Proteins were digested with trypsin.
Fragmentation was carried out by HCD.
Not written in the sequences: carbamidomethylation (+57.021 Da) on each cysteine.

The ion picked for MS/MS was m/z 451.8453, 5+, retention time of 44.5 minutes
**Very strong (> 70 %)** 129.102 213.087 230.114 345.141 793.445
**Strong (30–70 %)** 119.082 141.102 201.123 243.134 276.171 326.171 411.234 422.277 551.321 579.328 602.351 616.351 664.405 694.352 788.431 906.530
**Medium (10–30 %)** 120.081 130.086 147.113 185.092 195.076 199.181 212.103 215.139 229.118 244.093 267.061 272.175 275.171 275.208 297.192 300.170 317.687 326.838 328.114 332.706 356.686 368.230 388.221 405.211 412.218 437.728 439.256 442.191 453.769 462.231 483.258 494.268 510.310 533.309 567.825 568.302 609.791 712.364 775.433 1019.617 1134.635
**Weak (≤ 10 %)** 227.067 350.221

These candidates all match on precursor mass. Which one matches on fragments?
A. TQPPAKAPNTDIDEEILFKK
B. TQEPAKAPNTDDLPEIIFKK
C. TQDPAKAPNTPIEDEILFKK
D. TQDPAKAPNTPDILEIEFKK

D - TQDPAKAPNTPDILEIEFKK. b and y ions that find a matching peak: 8 for A, 5 for B, 14 for C and 22 for D.

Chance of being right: 99%
Assigned peaks:
129.102  y1-H2O
213.087  b2-NH3
230.114  b2
345.141  b3
793.445  y6
551.321  y4
664.405  y5
906.530  y7
326.171  int PDI
616.351  y10 2+
422.277  y3
201.123  int DI-CO
411.234  y10 3+
276.171  int FK
243.134  int LE
694.352  b7-H2O
579.328  int PAKAPN
568.302  int PDILE
453.769  y7 2+
212.103  b2-H2O
275.208  y2
215.139  int LE-CO
533.309  y4-H2O
368.230  int PAKA
147.113  y1
712.364  b7
229.118  int DI
1134.635  y9
405.211  b8 2+
388.221  y6-H2O 2+
567.825  y9 2+
328.114  b3-NH3
244.093  int QD
775.433  y6-H2O
439.256  int PDIL
120.081  F immonium
297.192  int PAK
1019.617  y8
332.706  y5 2+
130.086  y1-NH3
462.231  b9 2+
609.791  b12-H2O 2+
356.686  b7 2+
510.310  y8 2+
412.218  int DPAK
442.191  b4